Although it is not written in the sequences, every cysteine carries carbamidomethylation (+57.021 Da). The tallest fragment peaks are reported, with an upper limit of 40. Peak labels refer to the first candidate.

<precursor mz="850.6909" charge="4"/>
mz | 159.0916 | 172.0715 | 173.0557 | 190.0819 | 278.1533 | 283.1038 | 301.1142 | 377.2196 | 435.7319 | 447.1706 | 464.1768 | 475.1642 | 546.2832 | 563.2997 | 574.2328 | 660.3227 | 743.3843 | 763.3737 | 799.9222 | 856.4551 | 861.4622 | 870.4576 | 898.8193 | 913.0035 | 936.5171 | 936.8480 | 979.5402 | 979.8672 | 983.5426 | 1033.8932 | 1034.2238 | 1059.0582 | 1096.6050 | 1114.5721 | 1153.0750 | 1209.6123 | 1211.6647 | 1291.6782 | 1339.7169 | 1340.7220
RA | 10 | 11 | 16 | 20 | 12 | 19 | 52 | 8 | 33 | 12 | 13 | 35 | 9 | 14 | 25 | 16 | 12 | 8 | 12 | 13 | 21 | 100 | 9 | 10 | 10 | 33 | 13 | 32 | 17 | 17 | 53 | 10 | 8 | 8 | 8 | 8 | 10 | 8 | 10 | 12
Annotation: 173.0557 b2 | 283.1038 b3-H2O | 301.1142 b3 | 435.7319 y7++ | 464.1768 b4 | 546.2832 y4 | 660.3227 y5 | 870.4576 y7 | 898.8193 y22+++ | 936.5171 y23+++ | 936.8480 y23+++ M+1 | 979.5402 y24+++ | 979.8672 y24+++ M+1 | 983.5426 y8 | 1033.8932 y25+++ | 1034.2238 y25+++ M+1 | 1211.6647 y10 | 1339.7169 y11 | 1340.7220 y11 M+1
Possible identities:
- N[+0.9840]GQYELIIQLHEKEQHVQDIIPINSHFR	strong, 85%
Molecular formula: C152H235N43O46
Calculated mass: 3398.7371 Da
Precursor mass error: -0.8 ppm
Intensity explained: 63%
Cleavages seen: 11 of 27
Neutral mass: 3398.734 Da

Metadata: The specimen is from Homo sapiens. The proteins were cleaved with trypsin. Fragmentation: HCD.